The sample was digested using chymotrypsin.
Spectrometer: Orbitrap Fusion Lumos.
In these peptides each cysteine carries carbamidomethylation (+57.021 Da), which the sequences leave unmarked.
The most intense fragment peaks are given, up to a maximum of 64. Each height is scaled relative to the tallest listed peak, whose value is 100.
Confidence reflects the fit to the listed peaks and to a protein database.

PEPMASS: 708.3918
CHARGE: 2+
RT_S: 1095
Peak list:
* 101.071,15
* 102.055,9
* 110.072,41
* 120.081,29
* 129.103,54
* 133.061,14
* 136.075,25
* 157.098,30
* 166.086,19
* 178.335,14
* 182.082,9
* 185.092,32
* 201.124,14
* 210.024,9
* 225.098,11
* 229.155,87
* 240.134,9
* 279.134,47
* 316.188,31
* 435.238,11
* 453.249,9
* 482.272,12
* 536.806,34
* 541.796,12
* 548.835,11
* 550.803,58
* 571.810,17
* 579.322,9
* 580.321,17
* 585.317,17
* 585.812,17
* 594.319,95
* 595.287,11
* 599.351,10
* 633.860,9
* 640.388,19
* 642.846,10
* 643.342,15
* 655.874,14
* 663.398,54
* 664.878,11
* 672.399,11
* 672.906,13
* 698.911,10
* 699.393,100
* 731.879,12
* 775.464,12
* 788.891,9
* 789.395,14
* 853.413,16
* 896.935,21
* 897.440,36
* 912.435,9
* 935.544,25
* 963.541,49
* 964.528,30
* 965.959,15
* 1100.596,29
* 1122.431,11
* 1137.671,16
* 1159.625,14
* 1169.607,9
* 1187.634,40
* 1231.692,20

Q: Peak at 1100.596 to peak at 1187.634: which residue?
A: Between the peaks lies a gap of 87.038, matching serine (S), for which the residue mass is 87.032.

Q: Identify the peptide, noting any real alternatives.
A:
1. SPPGLRGGQLHSPL, probability 0.99

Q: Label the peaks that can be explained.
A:
229.16 y2
316.19 y3
453.25 y4
964.53 y9
1231.69 y12
664.88 y13^2
185.09 b2
963.54 b10
482.27 b10^2
1100.60 b11
550.80 b11^2
1187.63 b12
594.32 b12^2
642.85 b13^2
435.24 y4-H2O
655.87 y13-H2O^2
541.80 b11-H2O^2
585.32 b12-H2O^2
157.10 a2
935.54 a10
699.39 precursor-H2O^2
225.10 internal-HS
101.07 imm Q
110.07 imm H
643.34 b13^2 isotope

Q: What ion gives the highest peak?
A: Peak at m/z 699.393, assigned precursor-H2O^2: the whole peptide after loss of water.

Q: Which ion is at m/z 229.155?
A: The peak at m/z 229.155 is y2: the last 2 residues (PL), charge 1+.

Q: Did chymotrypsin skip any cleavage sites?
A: 2, on the C-terminal side of L5 and L10.

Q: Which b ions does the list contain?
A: b2, b10, b11, b12 and b13.